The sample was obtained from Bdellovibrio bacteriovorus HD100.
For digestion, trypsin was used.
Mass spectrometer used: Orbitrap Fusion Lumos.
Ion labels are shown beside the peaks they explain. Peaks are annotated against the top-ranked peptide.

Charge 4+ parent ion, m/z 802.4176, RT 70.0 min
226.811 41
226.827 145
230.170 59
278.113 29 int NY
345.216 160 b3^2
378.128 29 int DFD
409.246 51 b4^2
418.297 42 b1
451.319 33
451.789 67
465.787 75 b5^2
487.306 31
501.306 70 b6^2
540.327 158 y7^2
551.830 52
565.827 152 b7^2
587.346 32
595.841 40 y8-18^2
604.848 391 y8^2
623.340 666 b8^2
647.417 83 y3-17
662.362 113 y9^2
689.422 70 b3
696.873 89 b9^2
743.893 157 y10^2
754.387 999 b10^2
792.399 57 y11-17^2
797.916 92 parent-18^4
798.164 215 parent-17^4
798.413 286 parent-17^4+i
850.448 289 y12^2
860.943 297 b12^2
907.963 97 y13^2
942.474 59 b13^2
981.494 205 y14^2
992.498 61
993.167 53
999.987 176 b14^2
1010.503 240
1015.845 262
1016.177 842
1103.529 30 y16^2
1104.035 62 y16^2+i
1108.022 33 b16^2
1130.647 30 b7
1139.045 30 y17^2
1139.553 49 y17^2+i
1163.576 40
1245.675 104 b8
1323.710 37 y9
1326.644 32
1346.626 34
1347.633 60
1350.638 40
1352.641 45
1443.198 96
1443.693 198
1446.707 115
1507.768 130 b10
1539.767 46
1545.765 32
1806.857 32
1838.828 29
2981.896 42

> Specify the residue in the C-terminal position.
Arginine (R)

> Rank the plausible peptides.
(tmtpro)-LRDQLAEDFDVNYDESQSIGK(tmtpro)R
P(correct): 0.99